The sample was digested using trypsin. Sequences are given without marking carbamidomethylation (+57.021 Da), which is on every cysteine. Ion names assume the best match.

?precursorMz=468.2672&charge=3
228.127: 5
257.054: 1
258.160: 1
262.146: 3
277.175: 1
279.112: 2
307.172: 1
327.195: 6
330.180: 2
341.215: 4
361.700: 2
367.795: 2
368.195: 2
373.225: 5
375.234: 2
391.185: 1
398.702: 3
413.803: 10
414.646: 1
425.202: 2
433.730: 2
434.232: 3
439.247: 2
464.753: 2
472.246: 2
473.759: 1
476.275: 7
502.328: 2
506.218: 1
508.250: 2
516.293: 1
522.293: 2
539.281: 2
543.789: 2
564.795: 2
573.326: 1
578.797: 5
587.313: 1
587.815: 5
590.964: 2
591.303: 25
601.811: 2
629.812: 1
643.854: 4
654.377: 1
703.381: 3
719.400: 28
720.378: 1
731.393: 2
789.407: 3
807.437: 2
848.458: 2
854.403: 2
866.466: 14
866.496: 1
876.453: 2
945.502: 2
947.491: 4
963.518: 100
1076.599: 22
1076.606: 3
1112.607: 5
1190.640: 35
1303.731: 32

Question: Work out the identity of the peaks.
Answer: 262.146 [y2+] | 327.195 [b3+] | 341.215 [internal LNL] | 375.234 [y3+] | 433.730 [y7++] | 473.759 [y8-NH3++] | 476.275 [y4+] | 587.313 [y10-NH3++] | 591.303 [y5+] | 643.854 [y11-NH3++] | 719.400 [y6+] | 848.458 [y7-H2O+] | 866.466 [y7+] | 945.502 [y8-H2O+] | 963.518 [y8+] | 1076.606 [y9+] | 1190.640 [y10+] | 1303.731 [y11+]

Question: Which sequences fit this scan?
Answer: VLNLPFKDTISR
Confidence in the match: 0.99

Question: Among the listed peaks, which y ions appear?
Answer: y2, y3, y4, y5, y6, y7, y8, y9, y10 and y11.